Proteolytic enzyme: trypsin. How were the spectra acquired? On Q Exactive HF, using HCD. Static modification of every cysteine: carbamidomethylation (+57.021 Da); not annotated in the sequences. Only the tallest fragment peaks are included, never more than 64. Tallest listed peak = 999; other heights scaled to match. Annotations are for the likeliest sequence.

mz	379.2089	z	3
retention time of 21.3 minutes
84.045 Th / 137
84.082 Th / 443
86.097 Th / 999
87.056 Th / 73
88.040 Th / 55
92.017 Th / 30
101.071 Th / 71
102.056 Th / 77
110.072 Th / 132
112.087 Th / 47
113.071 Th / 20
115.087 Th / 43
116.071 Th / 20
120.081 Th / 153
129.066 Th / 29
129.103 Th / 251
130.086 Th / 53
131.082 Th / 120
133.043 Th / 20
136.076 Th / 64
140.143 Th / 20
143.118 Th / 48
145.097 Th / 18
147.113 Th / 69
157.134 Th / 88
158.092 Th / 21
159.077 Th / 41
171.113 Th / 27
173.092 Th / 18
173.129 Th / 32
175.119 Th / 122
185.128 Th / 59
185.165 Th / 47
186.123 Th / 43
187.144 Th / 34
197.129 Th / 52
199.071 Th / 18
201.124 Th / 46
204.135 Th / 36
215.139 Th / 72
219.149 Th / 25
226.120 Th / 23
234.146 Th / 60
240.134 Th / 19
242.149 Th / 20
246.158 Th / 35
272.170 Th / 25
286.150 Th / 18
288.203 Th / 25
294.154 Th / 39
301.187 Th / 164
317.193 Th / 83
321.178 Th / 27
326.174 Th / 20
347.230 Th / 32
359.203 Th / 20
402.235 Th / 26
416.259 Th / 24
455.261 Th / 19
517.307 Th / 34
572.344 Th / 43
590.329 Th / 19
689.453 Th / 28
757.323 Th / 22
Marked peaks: 147.113 [y1 +K]; 234.146 [y2 +S]; 347.230 [y3 +L]; 689.453 [y6 +TIK]; 159.077 [b2 +SA]; 129.103 [y1-H2O]; 130.086 [y1-NH3]; 131.082 [a2]; 84.082 [immonium K-NH3]; 86.097 [immonium L/I]; 133.043 [immonium C(cam)]
Leading candidate: SAAGCTIKLSK (99%)
Modifications: only the fixed ones | Formula: C47H86N14O16S | Calculated mass: 1134.6067 Da | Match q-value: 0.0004 | Order taken from the database: S1-A2, A3-C5, T6-K8